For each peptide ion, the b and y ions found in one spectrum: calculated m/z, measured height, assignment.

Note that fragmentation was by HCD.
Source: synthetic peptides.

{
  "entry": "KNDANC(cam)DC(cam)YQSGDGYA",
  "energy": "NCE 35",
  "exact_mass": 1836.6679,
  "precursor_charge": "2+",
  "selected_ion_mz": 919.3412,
  "peaks": [[243.145,21,"b2"],[253.118,87,"y2"],[310.140,12,"y3"],[358.172,29,"b3"],[429.209,28,"b4"],[482.188,12,"y5"],[543.252,32,"b5"],[569.220,23,"y6"],[703.283,35,"b6"],[818.310,100,"b7"],[978.340,79,"b8"],[1141.404,60,"b9"],[1269.462,29,"b10"]]
}

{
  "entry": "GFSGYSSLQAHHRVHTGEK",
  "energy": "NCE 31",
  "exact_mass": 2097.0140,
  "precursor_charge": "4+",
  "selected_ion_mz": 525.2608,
  "peaks": [[147.113,3,"y1"],[205.097,28,"b2"],[292.129,3,"b3"],[333.177,2,"y3"],[434.225,3,"y4"],[482.260,12,"y8 2+"],[500.599,6,"y13 3+"],[529.610,28,"y14 3+"],[550.789,9,"y9 2+"],[583.964,26,"y15 3+"],[586.308,19,"y10 2+"],[602.971,21,"y16 3+"],[631.982,50,"y17 3+"],[650.337,19,"y11 2+"],[706.879,19,"y12 2+"],[750.395,52,"y13 2+"],[793.911,100,"y14 2+"],[875.443,17,"y15 2+"],[903.953,7,"y16 2+"]]
}

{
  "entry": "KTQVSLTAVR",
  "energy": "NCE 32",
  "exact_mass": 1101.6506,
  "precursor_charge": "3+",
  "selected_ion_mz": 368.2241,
  "peaks": [[175.119,50,"y1"],[179.608,1,"b3 2+"],[223.640,3,"y4 2+"],[230.150,3,"b2"],[272.658,3,"b5 2+"],[274.187,29,"y2"],[345.224,60,"y3"],[358.208,19,"b3"],[446.272,100,"y4"],[457.277,16,"b4"],[544.309,14,"b5"],[559.356,28,"y5"],[646.388,10,"y6"],[657.393,4,"b6"]]
}

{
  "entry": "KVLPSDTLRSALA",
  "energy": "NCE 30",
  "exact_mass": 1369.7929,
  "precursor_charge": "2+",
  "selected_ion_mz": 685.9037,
  "peaks": [[203.139,2,"y2"],[228.171,8,"b2"],[341.255,29,"b3"],[361.208,1,"y4"],[438.307,1,"b4"],[505.803,1,"b9 2+"],[515.780,18,"y10 2+"],[517.309,1,"y5"],[525.340,1,"b5"],[549.319,1,"b10 2+"],[572.322,15,"y11 2+"],[584.838,3,"b11 2+"],[630.393,2,"y6"],[640.366,2,"b6"],[641.380,5,"b12 2+"],[731.441,11,"y7"],[741.414,1,"b7"],[846.468,3,"y8"],[933.500,8,"y9"],[1030.553,100,"y10"],[1097.631,1,"b10"],[1143.637,26,"y11"],[1168.668,1,"b11"],[1242.705,8,"y12"]]
}